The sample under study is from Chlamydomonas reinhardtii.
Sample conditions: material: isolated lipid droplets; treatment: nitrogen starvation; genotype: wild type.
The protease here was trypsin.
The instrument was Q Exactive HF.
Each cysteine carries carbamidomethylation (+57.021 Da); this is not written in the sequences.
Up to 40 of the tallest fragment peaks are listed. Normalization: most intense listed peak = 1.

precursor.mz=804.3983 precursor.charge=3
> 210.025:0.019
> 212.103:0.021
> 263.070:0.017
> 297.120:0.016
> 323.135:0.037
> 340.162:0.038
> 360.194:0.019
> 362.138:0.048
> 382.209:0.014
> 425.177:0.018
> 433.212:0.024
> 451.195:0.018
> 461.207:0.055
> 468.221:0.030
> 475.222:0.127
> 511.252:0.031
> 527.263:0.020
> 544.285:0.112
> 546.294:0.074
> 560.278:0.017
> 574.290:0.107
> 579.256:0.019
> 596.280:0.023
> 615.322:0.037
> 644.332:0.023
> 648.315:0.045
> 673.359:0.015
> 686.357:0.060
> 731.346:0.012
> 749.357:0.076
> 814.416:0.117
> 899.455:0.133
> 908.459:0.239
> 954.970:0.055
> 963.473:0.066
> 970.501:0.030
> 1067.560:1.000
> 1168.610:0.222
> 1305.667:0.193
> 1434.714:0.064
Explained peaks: y5 544.285 | y6 +A 615.322 | y7 +A 686.357 | y8 +Q 814.416 | y10 +GV 970.501 | y11 +P 1067.560 | y12 +T 1168.610 | y13 +H 1305.667 | y14 +E 1434.714 | y19^2 908.459 | b2 +(+26)-QG 212.103 | b3 +Q 340.162 | b4 +Q 468.221 | b5 +Q 596.280 | y5-NH3 527.263 | y13-H2O^2 644.332 | y19-H2O^2 899.455 | b3-NH3 323.135 | b4-NH3 451.195 | b5-NH3 579.256 | int. PGVQ 382.209 | int. PAAAAE 511.252
ID: (+26)-QGQQQPAAAAEHTPGVQAAPTGNR
Conf.: 85%
Other possibilities: other (confidence 15%)
Theoretical neutral mass: 2410.1738 Da; Error: -0.3 ppm; Bonds covered: 13 of 23; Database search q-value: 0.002; Protein match: Uncharacterized protein (CHLRE_06g278102v5, A0A2K3DNW4); Location: 169-192; Organism: Chlamydomonas reinhardtii; Measured neutral mass: 2410.173 Da